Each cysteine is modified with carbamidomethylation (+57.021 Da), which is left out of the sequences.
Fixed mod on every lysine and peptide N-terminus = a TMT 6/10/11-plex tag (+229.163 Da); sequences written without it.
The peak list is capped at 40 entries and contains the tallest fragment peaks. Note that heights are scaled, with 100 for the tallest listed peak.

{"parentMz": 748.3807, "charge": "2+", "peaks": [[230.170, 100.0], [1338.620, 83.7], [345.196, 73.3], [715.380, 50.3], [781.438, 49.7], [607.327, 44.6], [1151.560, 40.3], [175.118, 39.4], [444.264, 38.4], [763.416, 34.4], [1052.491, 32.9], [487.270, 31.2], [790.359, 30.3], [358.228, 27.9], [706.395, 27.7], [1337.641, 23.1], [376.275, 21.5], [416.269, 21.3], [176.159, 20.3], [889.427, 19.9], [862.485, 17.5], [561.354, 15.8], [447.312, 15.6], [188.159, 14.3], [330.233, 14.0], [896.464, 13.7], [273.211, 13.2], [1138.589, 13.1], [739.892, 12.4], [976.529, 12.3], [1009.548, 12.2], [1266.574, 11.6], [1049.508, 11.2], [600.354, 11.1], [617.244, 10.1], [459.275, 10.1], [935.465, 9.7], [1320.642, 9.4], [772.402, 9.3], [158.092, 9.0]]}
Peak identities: 175.118 = y(1), 790.359 = y(7), 889.427 = y(8), 1052.491 = y(9), 1151.560 = y(10), 345.196 = b(1), 444.264 = b(2), 607.327 = b(3), 706.395 = b(4), 763.416 = b(5), 862.485 = b(6), 976.529 = b(7), 158.092 = y(1)-NH3, 617.244 = y(5)-NH3, 416.269 = a(2), 230.170 = tag ion
Interpretation: DVYVGVNCGQR, almost certain
Mods: only the fixed ones; Chemical formula: C60[13C]4H103N18[15N]O20S; Calculated mass: 1494.7452 Da; Precursor mass error: +1.1 ppm; Explained intensity: 52%; Bonds covered: 8 of 10; Protein match: Integrin beta (NEMVEDRAFT_v1g91193, A7RRW0); Order not shown by the fragments: C8-Q10

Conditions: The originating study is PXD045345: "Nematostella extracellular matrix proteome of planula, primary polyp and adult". Source species: Nematostella vectensis. Recorded for this sample: material: decellularized mesoglea (extracellular matrix). Enzyme: trypsin. Instrument used: Q Exactive.